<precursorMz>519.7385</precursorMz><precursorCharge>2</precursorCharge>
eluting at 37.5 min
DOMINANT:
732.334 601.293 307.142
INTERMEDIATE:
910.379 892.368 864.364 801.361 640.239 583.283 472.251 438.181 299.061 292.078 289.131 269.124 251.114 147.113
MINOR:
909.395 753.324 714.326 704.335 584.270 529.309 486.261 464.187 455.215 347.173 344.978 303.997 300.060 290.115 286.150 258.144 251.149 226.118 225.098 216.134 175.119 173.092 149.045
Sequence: ERISDMC[Carbamidomethyl]K (99%)
Theoretical neutral mass: 1037.4634 Da | Precursor error: -0.9 ppm | Share of listed intensity explained: 78% | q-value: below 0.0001 | Source protein: DNA replication licensing factor MCM2 (MCM2, P49736) | Protein positions: 217-224 | Order not fixed by the main ion series: none
Labelled peaks: y1+ 147.11, b2-NH3+ 269.12, b2+ 286.15, y2-H2O+ 289.13, y2-NH3+ 290.12, MC[Carbamidomethyl] internal 292.08, y2+ 307.14, y3+ 438.18, y7++ 455.22, RISD internal 472.25, b4+ 486.26, b5-H2O+ 583.28, b5-NH3+ 584.27, b5+ 601.29, y5+ 640.24, a6+ 704.34, b6-H2O+ 714.33, b6+ 732.33, y6+ 753.32, a7+ 864.36, b7+ 892.37

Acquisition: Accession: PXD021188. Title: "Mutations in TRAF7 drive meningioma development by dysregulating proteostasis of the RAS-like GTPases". The material is from Homo sapiens. enzyme=trypsin. MS instrument: Q Exactive HF.